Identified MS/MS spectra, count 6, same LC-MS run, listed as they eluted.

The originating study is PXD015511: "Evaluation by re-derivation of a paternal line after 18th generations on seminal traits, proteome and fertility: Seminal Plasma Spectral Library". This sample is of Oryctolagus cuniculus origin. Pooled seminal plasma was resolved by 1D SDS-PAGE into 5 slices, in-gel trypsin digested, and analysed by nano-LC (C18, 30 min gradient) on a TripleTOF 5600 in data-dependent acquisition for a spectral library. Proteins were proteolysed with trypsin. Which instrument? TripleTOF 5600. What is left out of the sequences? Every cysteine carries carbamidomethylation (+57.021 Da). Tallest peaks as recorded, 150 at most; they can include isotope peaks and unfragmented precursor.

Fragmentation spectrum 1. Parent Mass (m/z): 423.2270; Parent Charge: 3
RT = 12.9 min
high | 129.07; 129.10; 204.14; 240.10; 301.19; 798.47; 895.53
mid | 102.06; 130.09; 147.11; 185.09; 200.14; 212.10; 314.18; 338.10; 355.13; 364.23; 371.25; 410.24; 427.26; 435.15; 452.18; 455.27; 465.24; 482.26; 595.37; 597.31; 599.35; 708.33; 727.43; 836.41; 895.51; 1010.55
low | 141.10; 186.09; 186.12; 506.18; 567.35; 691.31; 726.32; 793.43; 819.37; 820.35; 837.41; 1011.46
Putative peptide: EQDPAKGQIPGK
ID confidence: 99%
Formula: C54H90N16O19 | Calculated mass: 1266.6568 Da | Matched intensity: 59% | Bond coverage: 8 of 11 | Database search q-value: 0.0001 | Neutral mass: 1266.659 Da
Marked peaks: 147.11 y1, 204.14 y2, 240.10 b2-H2O, 301.19 y3, 355.13 b3-H2O, 364.23 y7²⁺, 427.26 int KGQI, 452.18 b4-H2O, 599.35 y6, 708.33 b7-H2O, 727.43 y7, 798.47 y8, 895.53 y9, 1010.55 y10

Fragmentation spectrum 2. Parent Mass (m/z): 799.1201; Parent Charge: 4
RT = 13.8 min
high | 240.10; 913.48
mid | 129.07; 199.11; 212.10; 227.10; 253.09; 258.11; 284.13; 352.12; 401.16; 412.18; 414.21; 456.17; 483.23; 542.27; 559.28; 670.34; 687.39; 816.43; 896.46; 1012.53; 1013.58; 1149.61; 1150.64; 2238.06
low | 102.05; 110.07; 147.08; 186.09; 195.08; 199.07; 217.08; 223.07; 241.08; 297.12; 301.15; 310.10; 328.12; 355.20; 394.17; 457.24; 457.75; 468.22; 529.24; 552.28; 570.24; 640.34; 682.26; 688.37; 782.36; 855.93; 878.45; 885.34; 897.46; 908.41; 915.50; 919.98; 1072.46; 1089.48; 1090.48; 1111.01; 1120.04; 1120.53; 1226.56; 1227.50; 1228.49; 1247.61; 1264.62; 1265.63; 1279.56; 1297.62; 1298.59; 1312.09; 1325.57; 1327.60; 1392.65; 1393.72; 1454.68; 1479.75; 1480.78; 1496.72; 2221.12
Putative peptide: EQESPEGQAPSTDQETSKDHVPEKQQQR
ID confidence: 90%
Formula: C129H205N41O54 | Calculated mass: 3192.4556 Da | Matched intensity: 60% | Bond coverage: 12 of 27 | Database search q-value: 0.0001 | Neutral mass: 3192.451 Da
Marked peaks: 110.07 imm(H), 199.11 int PE-CO, 227.10 int PE, 240.10 b2-H2O, 241.08 b2-NH3, 253.09 int DH, 258.11 b2, 412.18 int PEGQ, 414.21 y3-NH3, 456.17 b4-H2O, 457.24 y7²⁺, 468.22 int SKDH, 542.27 y4-NH3, 682.26 b6-H2O, 687.39 y5, 816.43 y6, 885.34 b8, 896.46 y7-NH3, 897.46 y7-NH3 13C, 913.48 y7, 1012.53 y8, 1111.01 y19-NH3²⁺, 1149.61 y9, 1247.61 y22²⁺, 1264.62 y10, 1265.63 y10 13C, 1312.09 y23²⁺, 1479.75 y12, 2238.06 y19

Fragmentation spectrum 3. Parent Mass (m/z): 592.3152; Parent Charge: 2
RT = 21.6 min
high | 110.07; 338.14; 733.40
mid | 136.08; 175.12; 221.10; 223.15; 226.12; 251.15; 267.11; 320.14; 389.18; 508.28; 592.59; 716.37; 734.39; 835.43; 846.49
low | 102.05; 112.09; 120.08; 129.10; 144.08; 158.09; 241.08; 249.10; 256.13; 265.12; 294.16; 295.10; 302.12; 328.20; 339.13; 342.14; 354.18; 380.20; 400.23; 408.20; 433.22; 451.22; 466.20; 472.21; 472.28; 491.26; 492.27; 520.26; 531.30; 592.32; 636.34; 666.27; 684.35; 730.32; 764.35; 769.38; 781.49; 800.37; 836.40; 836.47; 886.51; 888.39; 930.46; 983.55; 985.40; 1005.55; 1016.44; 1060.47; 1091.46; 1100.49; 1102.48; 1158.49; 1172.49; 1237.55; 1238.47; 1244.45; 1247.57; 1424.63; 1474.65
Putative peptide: AEHIPQYGLR
ID confidence: 99%
Formula: C53H82N16O15 | Calculated mass: 1182.6146 Da | Matched intensity: 62% | Bond coverage: 6 of 9 | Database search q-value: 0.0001 | Neutral mass: 1182.616 Da
Marked peaks: 102.05 imm(E), 110.07 imm(H), 136.08 imm(Y), 158.09 y1-NH3, 175.12 y1, 223.15 int HI-CO, 251.15 int HI, 267.11 int EH, 320.14 b3-H2O, 328.20 y3-NH3, 338.14 b3, 433.22 b4-H2O, 451.22 b4, 491.26 y4-NH3, 492.27 y8²⁺, 508.28 y4, 636.34 y5, 716.37 y6-NH3, 733.40 y6, 846.49 y7, 983.55 y8

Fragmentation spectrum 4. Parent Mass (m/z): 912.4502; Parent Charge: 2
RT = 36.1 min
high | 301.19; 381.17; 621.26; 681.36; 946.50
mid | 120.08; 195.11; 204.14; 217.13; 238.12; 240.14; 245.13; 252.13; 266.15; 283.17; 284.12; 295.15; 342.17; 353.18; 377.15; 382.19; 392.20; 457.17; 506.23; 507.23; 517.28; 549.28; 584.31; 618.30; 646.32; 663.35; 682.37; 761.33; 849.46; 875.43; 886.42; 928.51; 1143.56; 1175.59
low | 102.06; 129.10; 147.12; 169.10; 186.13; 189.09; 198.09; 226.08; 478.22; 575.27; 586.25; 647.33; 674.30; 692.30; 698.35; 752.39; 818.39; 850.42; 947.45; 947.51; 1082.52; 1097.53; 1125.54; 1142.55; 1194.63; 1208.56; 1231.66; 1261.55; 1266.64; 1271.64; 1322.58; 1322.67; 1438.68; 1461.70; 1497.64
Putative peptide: VSAPFFNDPPAPPGEPGK
ID confidence: 90%
Formula: C85H122N20O25 | Calculated mass: 1822.8890 Da | Matched intensity: 48% | Bond coverage: 9 of 17 | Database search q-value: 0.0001 | Neutral mass: 1822.886 Da
Marked peaks: 102.06 imm(E), 120.08 imm(F), 147.12 y1, 169.10 b2-H2O, 204.14 y2, 240.14 b3-H2O, 245.13 int PF, 266.15 int PPA, 301.19 y3, 517.28 int PPAPPG, 584.31 y6, 663.35 y7-H2O, 681.36 y7, 752.39 y8, 849.46 y9, 928.51 y10-H2O, 946.50 y10, 1125.54 b11-H2O, 1143.56 b11, 1175.59 y12

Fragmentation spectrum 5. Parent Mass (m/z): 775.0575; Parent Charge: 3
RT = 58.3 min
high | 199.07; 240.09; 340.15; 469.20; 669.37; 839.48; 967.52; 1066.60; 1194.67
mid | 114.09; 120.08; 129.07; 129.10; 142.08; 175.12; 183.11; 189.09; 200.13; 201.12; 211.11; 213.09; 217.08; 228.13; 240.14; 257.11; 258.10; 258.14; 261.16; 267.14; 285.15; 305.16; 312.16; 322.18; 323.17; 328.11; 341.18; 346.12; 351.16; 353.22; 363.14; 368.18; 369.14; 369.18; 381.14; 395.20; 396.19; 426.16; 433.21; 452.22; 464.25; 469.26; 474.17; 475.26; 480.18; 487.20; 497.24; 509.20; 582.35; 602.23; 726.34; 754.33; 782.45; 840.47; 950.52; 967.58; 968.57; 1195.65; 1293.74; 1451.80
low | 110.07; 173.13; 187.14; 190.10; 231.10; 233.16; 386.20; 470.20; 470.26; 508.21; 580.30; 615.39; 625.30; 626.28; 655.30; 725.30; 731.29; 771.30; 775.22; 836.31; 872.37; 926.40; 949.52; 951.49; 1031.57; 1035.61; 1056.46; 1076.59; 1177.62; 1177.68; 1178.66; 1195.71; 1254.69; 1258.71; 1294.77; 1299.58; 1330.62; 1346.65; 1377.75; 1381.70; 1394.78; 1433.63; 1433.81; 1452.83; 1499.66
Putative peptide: (+42.01)-VDTEQQEGTVQVQGLSLFFR
ID confidence: 99%
Formula: C102H159N27O35 | Calculated mass: 2322.1492 Da | Matched intensity: 55% | Bond coverage: 15 of 19 | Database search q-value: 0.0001 | Neutral mass: 2322.151 Da
Marked peaks: 120.08 imm(F), 173.13 int TV-CO, 175.12 y1, 183.11 int TV-H2O, 189.09 int DT-CO, 199.07 int DT-H2O, 201.12 int TV, 217.08 int DT, 228.13 int VQ, 233.16 int LF-CO, 257.11 b2, 261.16 int LF, 305.16 y2-NH3, 322.18 y2, 340.15 b3-H2O, 346.12 int DTE, 386.20 int GTVQ, 469.20 b4-H2O, 469.26 y3, 470.20 b4-H2O 13C, 470.26 y3 13C, 475.26 y8-H2O²⁺, 487.20 b4, 582.35 y4, 669.37 y5, 725.30 b6-H2O, 782.45 y6, 839.48 y7, 872.37 b7, 949.52 y8-H2O, 950.52 y8-NH3, 967.52 y8, 1066.60 y9, 1177.62 y10-NH3, 1194.67 y10, 1293.74 y11, 1377.75 y12-NH3, 1394.78 y12, 1433.81 y13-H2O, 1451.80 y13

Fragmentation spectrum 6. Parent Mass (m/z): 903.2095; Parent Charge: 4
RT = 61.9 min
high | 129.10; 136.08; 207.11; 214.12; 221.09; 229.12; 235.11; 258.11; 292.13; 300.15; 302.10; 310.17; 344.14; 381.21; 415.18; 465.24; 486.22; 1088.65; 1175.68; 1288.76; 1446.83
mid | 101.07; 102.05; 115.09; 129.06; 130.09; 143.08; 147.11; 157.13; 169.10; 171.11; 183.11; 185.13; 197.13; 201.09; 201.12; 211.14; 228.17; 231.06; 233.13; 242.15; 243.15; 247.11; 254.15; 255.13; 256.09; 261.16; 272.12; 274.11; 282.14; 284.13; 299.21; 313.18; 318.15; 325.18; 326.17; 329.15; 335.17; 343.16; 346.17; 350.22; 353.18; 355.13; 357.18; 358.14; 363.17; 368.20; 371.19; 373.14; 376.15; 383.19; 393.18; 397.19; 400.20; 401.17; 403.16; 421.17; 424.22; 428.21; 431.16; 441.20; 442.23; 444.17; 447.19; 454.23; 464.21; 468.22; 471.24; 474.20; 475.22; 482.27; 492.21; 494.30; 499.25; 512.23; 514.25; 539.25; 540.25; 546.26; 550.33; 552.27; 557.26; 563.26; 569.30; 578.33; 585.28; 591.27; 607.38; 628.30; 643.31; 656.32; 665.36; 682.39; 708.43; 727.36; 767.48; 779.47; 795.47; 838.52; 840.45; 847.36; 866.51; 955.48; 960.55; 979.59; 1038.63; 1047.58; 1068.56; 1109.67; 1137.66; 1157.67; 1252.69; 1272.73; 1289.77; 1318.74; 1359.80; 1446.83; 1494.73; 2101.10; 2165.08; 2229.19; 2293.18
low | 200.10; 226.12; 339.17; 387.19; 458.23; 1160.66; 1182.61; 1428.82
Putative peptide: AYGAEVAAALDDAVKNM(+15.99)DNLDSALSPLRDLLAYK
ID confidence: 90%
Formula: C157H253N41O54S | Calculated mass: 3608.8032 Da | Matched intensity: 63% | Bond coverage: 17 of 33 | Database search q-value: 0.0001 | Neutral mass: 3608.809 Da
Marked peaks: 101.07 int GA-CO, 102.05 imm(E), 115.09 int AA-CO, 129.06 int GA, 129.10 y1-H2O, 130.09 y1-NH3, 136.08 imm(Y), 143.08 int AA, 147.11 y1, 157.13 int AL-CO, 171.11 int VA, 183.11 int LS-H2O, 185.13 int AL, 201.09 int AE, 201.12 int LS, 207.11 a2, 211.14 int PL, 214.12 int AAA, 221.09 int YG, 228.17 int VK, 229.12 int EV, 231.06 int DD, 235.11 b2, 242.15 int VAA, 243.15 int KN, 258.11 int GAE, 282.14 int AEV-H2O, 292.13 b3, 299.21 int AVK, 300.15 int AEV, 302.10 int DDA, 310.17 y2, 313.18 int VAAA, 335.17 a4, 343.16 int DNL, 344.14 int LDD, 357.18 int GAEV, 363.17 b4, 371.19 int AEVA, 381.21 y3, 387.19 int LDSA, 401.17 int DDAV, 415.18 int ALDD, 421.17 int YGAE, 464.21 a5, 474.20 b5-H2O, 482.27 int PLRD, 492.21 b5, 494.30 y4, 591.27 b6, 607.38 y5, 708.43 int PLRDLL, 1088.65 y9, 1157.67 y10-H2O, 1175.68 y10, 1288.76 y11, 1289.77 y11 13C, 1359.80 y12, 1428.82 y13-H2O, 1446.83 y13, 2101.10 y19-CH4SO, 2165.08 y19, 2229.19 y20-CH4SO, 2293.18 y20